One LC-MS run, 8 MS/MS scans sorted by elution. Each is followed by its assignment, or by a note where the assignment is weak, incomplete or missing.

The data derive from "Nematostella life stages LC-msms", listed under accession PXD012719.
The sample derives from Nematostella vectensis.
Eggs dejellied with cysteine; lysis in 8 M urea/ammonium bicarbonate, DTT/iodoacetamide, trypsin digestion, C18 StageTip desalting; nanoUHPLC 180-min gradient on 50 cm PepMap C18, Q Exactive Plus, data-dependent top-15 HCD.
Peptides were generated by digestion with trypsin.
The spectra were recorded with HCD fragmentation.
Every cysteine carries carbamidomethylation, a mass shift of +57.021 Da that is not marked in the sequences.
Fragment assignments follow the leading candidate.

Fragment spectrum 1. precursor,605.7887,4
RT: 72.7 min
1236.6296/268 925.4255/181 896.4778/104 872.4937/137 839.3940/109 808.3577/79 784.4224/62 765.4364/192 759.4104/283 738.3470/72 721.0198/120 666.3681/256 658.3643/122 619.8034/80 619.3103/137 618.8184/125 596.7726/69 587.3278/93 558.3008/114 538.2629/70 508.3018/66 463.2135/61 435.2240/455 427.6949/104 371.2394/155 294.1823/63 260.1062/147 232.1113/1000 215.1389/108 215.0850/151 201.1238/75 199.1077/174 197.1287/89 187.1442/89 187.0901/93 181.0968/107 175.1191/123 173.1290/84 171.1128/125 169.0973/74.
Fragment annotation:
mz,ion
175.1191,y1+
371.2394,y3+
508.3018,y4+
666.3681,y6+
765.4364,y7+
896.4778,y8+
1236.6296,y11+
618.8184,y11++
925.4255,y17++
721.0198,y20+++
260.1062,b2+
232.1113,a2+
169.0973,int AP
171.1128,int PT-CO
173.1290,int LS-CO
181.0968,int PT-H2O
187.1442,int TL-CO
197.1287,int VP
199.1077,int PT
201.1238,int LS
215.1389,int TL
Peptide matches:
1. CVPTLSCGTHAPGWMVGTHPVR	90%
Calculated monoisotopic mass: 2419.1348 Da; Explained intensity: 61%; From protein: UMOD/GP2/OIT3-like D8C domain-containing protein (NEMVEDRAFT_v1g147667, A7T6B6); Measured neutral mass: 2419.126 Da

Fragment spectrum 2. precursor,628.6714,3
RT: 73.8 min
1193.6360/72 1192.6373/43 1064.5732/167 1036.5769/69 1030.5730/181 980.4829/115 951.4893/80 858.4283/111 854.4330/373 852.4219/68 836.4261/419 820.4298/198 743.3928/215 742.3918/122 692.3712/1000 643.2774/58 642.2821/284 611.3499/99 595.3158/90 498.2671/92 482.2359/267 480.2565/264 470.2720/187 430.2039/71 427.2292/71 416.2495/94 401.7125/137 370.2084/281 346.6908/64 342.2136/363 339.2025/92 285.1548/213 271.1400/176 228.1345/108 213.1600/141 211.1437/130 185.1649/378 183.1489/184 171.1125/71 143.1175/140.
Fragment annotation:
mz,ion
482.2359,y4+
595.3158,y5+
692.3712,y6+
346.6908,y6++
820.4298,y7+
1030.5730,y9+
836.4261,y15++
213.1600,b2+
370.2084,b7++
854.4330,b8+
951.4893,b9+
1064.5732,b10+
1192.6373,b11+
401.7125,y7-H2O++
185.1649,a2+
1036.5769,a10+
183.1489,int PL-CO
211.1437,int PL
339.2025,int PLQ
430.2039,int TGRD
Peptide matches:
1. IVTGRDPDPLQPIYGSR	99%
Calculated monoisotopic mass: 1882.9901 Da; Explained intensity: 60%; From protein: Uncharacterized protein (NEMVEDRAFT_v1g246312, A7SN52); Measured neutral mass: 1882.992 Da

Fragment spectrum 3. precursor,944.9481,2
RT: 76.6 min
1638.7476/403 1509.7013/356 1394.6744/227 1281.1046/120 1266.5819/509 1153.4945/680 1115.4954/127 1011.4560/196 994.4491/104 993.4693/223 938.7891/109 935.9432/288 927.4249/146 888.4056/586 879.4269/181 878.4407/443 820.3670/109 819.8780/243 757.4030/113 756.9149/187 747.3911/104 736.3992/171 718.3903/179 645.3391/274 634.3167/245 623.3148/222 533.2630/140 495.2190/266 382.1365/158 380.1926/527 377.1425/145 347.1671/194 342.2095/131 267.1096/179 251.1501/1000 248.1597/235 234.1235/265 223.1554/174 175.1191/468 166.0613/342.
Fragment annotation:
mz,ion
175.1191,y1+
347.1671,y3+
533.2630,y5+
634.3167,y6+
878.4407,y8+
993.4693,y9+
1153.4945,y10+
1266.5819,y11+
1394.6744,y12+
1509.7013,y13+
1638.7476,y14+
819.8780,y14++
888.4056,y15++
251.1501,b2+
380.1926,b3+
495.2190,b4+
623.3148,b5+
736.3992,b6+
1011.4560,b8+
718.3903,b6-H2O+
223.1554,a2+
935.9432,precursor-H2O++
267.1096,int HE
382.1365,int HED
Peptide matches:
1. IHEDKLCDMLTSVGDR	99%
Calculated monoisotopic mass: 1887.8819 Da; Explained intensity: 75%; Measured neutral mass: 1887.882 Da

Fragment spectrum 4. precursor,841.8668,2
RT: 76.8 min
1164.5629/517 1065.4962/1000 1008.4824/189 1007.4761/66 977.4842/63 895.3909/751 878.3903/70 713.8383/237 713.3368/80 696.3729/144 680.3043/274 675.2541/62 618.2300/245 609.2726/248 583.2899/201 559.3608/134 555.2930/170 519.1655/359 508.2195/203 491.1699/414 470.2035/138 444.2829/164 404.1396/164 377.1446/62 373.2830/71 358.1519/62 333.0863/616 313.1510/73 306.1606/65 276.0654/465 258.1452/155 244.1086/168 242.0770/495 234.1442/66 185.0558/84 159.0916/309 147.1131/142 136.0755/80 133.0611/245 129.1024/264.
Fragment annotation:
mz,ion
147.1131,y1+
234.1442,y2+
508.2195,y4+
609.2726,y5+
680.3043,y6+
895.3909,y8+
1008.4824,y9+
1065.4962,y10+
1164.5629,y11+
276.0654,b2+
333.0863,b3+
519.1655,b4+
618.2300,b5+
675.2541,b6+
129.1024,y1-H2O+
491.1699,a4+
244.1086,int GW
258.1452,int GIS
404.1396,int CGW
159.0916,immonium W
Peptide matches:
1. DCGWVGISQATCNSK	99%
Calculated monoisotopic mass: 1681.7188 Da; Explained intensity: 71%; From protein: MAM and LDL-receptor class A domain-containing protein (NEMVEDRAFT_v1g239043, A7RL31); Measured neutral mass: 1681.719 Da

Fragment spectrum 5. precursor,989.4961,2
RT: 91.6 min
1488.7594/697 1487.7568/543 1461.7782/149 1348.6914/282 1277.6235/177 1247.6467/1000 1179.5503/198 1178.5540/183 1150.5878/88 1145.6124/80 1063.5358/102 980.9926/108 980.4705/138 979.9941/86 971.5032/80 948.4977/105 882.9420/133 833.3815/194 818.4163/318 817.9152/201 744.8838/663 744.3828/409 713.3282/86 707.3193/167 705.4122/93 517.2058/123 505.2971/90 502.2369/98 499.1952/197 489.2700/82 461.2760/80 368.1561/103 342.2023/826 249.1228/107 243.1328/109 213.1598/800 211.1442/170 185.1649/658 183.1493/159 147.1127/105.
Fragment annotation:
mz,ion
147.1127,y1+
505.2971,y5+
705.4122,y7+
1150.5878,y12+
1247.6467,y13+
1348.6914,y14+
1461.7782,y15+
517.2058,b5+
368.1561,b4-H2O+
499.1952,b5-H2O+
713.3282,b7-H2O+
Peptide matches:
1. EAANMLTPGSSDVSLTGISK	90%
Calculated monoisotopic mass: 1976.9725 Da; Explained intensity: 23%; From protein: C-Jun-amino-terminal kinase-interacting protein 4 (NEMVEDRAFT_v1g87399, A7RNC5); Measured neutral mass: 1976.978 Da

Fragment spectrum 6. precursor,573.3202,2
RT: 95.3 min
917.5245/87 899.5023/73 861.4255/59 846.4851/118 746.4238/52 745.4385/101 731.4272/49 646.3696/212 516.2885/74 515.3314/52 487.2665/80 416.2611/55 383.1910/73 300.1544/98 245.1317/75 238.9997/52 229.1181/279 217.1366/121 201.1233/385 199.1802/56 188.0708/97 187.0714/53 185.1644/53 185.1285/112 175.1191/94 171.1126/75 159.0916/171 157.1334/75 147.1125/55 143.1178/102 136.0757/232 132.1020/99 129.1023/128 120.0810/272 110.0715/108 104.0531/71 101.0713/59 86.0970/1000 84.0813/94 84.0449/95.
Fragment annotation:
mz,ion
175.1191,y1+
416.2611,y3+
515.3314,y4+
646.3696,y5+
745.4385,y6+
846.4851,y7+
917.5245,y8+
229.1181,b2+
300.1544,b3+
383.1910,b4-H2O+
201.1233,a2+
157.1334,int LA-CO
185.1285,int LA
84.0449,immonium Q-NH3
86.0970,immonium L/I
101.0713,immonium Q
104.0531,immonium M
Peptide matches:
1. DLATVMVLQR	99%
Calculated monoisotopic mass: 1144.6274 Da; Explained intensity: 57%; From protein: Spectrin beta chain (NEMVEDRAFT_v1g165235, A7S1C0); Measured neutral mass: 1144.626 Da

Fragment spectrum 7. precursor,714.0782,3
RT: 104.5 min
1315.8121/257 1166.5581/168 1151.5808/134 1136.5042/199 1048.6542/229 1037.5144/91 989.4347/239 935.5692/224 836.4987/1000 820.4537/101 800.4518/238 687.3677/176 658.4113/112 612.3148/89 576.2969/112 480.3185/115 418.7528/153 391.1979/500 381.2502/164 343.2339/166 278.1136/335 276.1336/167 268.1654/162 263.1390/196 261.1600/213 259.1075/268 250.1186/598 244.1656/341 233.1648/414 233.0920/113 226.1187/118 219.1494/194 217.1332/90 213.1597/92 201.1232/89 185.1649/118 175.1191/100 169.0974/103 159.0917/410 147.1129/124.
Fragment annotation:
mz,ion
175.1191,y1+
836.4987,y7+
418.7528,y7++
935.5692,y8+
1048.6542,y9+
1315.8121,y12+
658.4113,y12++
278.1136,b2+
391.1979,b3+
250.1186,a2+
169.0974,int PA
185.1649,int LV-CO
213.1597,int LV
268.1654,int PAV
381.2502,int PAVI
480.3185,int PAVIV
Peptide matches:
1. NYLVATYPAVIVPPLPEKR	90%
Calculated monoisotopic mass: 2139.2092 Da; Explained intensity: 49%; From protein: PX domain-containing protein (NEMVEDRAFT_v1g246794, A7SQP0); Measured neutral mass: 2139.213 Da

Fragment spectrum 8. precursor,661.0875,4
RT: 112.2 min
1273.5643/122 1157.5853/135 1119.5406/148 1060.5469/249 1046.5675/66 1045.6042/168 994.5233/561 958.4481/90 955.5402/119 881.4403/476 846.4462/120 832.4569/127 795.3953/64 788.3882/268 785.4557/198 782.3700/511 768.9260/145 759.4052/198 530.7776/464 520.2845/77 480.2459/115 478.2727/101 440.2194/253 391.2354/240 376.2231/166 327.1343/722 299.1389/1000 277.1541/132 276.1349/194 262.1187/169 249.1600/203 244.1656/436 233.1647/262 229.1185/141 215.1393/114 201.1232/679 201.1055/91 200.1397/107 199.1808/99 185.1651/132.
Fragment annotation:
mz,ion
788.3882,y7+
1119.5406,y10+
881.4403,b8-NH3+
200.1397,a2+
Peptide matches:
1. QVLALCVNPALLDDPSFPSDAKDR	60%
Measured neutral mass: 2640.321 Da